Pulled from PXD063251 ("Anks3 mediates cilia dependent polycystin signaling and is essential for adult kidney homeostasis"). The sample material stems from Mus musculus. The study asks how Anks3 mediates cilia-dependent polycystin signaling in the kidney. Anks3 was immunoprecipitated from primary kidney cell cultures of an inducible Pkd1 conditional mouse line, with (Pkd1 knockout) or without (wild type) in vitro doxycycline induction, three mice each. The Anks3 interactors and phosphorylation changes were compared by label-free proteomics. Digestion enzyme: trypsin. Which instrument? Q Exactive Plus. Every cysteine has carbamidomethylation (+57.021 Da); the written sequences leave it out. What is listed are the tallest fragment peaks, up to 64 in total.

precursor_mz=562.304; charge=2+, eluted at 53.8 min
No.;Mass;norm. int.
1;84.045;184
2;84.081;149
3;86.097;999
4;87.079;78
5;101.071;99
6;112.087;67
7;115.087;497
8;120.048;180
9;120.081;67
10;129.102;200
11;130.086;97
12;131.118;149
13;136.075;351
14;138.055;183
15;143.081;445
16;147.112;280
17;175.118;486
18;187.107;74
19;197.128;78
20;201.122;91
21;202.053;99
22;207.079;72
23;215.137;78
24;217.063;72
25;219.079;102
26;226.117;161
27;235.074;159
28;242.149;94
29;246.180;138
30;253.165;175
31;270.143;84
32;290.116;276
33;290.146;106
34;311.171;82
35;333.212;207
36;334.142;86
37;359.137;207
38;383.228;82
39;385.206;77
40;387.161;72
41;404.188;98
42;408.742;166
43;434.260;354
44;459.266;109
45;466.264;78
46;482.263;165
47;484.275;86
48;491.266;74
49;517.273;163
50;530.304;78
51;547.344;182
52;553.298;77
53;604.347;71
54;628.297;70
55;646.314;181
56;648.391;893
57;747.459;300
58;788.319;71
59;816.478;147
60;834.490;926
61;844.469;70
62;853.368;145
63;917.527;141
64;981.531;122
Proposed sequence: AAM[+15.9949]SVTLTSVK
Probability: 0.99
Chemical formula: C47H86N12O17S; Bond coverage: 9 of 10; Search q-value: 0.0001; Protein match: Sorbin and SH3 domain-containing protein 2 (Sorbs2, Q3UTJ2); Position in protein: 13-23; Neutral mass: 1122.593 Da
What each peak is:
  147.11 y1
  246.18 y2
  333.21 y3
  434.26 y4
  547.34 y5
  648.39 y6
  747.46 y7
  834.49 y8
  981.53 y9
  491.27 y9 2+
  143.08 b2
  290.12 b3
  129.10 y1-H2O
  130.09 y1-NH3
  816.48 y8-H2O
  408.74 y8-H2O 2+
  917.53 y9-CH4SO
  459.27 y9-CH4SO 2+
  482.26 y9-H2O 2+
  226.12 b3-CH4SO
  359.14 b4-H2O
  115.09 a2
  530.30 p-CH4SO 2+
  553.30 p-H2O 2+
  187.11 internal-SV
  197.13 internal-TL-H2O
  201.12 internal-VT
  207.08 internal-M[+15.9949]S-CO
  215.14 internal-TL
  217.06 internal-M[+15.9949]S-H2O
  219.08 internal-AM[+15.9949]
  235.07 internal-M[+15.9949]S
  334.14 internal-M[+15.9949]SV
  84.08 immonium K-NH3
  86.10 immonium L/I